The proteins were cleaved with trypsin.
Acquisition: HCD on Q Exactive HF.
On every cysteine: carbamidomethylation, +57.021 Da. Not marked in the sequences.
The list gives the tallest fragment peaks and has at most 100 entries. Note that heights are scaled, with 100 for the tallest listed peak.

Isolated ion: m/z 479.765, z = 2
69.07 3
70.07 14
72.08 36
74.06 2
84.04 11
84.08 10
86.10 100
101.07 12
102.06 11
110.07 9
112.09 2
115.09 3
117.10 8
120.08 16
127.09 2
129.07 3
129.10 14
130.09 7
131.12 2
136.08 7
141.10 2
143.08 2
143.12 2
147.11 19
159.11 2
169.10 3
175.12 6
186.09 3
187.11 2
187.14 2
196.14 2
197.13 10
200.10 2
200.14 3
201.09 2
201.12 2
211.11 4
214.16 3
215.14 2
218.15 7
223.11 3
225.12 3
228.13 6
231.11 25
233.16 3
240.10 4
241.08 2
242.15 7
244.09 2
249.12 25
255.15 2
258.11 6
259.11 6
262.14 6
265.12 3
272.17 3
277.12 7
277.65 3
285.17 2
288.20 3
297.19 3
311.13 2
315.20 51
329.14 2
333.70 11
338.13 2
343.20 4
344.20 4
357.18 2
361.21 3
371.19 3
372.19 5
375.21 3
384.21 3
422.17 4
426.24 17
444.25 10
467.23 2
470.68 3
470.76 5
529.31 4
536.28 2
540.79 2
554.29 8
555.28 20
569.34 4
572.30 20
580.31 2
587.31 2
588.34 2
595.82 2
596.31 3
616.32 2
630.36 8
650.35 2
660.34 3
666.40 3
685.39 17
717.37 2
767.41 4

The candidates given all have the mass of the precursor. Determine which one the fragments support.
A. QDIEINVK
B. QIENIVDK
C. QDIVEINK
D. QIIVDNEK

Candidate B: QIENIVDK. Matched b and y ion counts: 3 for A, 7 for B, 3 for C and 3 for D.

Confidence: 98%
Identified fragments: 72.08 = Imm-V, 84.04 = Imm-E-H2O, 84.08 = Imm-K-NH3, 86.10 = Imm-L/I, 101.07 = a1, 102.06 = Imm-E, 129.10 = y1-H2O, 130.09 = y1-NH3, 147.11 = y1, 214.16 = a2, 225.12 = b2-NH3, 242.15 = b2, 262.14 = y2, 343.20 = a3, 357.18 = IEN internal, 361.21 = y3, 371.19 = b3, 467.23 = b4-H2O, 470.76 = precursor-H2O++, 580.31 = b5-H2O, 588.34 = y5, 717.37 = y6